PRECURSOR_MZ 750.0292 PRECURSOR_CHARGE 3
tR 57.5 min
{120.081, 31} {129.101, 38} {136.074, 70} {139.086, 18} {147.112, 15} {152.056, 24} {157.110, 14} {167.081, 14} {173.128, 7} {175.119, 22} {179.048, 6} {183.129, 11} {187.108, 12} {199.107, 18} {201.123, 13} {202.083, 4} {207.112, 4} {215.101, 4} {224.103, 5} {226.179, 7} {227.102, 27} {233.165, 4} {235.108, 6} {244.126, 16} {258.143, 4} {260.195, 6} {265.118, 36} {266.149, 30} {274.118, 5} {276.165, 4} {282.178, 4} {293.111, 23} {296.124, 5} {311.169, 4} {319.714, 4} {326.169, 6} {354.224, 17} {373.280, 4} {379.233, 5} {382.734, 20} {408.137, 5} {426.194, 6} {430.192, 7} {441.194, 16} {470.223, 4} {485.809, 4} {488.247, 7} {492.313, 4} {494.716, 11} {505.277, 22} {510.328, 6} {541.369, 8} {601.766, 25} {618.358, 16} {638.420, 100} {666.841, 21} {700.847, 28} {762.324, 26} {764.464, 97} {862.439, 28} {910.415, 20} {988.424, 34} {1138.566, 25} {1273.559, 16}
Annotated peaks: y1 at 147.112, y2 at 260.195, y3 at 373.280, y5 at 541.369, y6 at 638.420, y6^2 at 319.714, y8 at 862.439, b2 at 293.111, b3 at 408.137, b6 at 762.324, b7^2 at 430.192, b8 at 988.424, b8^2 at 494.716, b10^2 at 601.766, b11 at 1273.559, y1-18 at 129.101, y7-98^2 at 354.224, y8-98 at 764.464, y8-98^2 at 382.734, a2 at 265.118, internal-VD-28 at 187.108, internal-PE-28 at 199.107, internal-VD at 215.101, internal-PE at 227.102, internal-DK at 244.126, internal-PPA at 266.149, internal-PAL at 282.178, internal-PEV at 326.169, internal-PPAL at 379.233, internal-PEVD at 441.194, internal-EDKP at 470.223, internal-PPALL at 492.313, imm Y at 136.074
Putative peptide: YEDKPEPEVDALGS[+79.9663]PPALLK, probability 99%
PTMs: phosphorylation on S14 | Formula: C98H155N22O36P | Bonds covered: 13 of 19 | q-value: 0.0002 | Protein: Very large A-kinase anchor protein (CRYBG3, Q68DQ2) | Order taken from the database: Y1-E2, K4-E6, V9-D10, G13-S14, P16-A17

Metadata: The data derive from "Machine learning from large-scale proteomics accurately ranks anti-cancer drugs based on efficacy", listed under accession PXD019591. The biological source of the sample is Homo sapiens. Enzyme used for proteolysis: trypsin. Instrument for these spectra: Q Exactive Plus.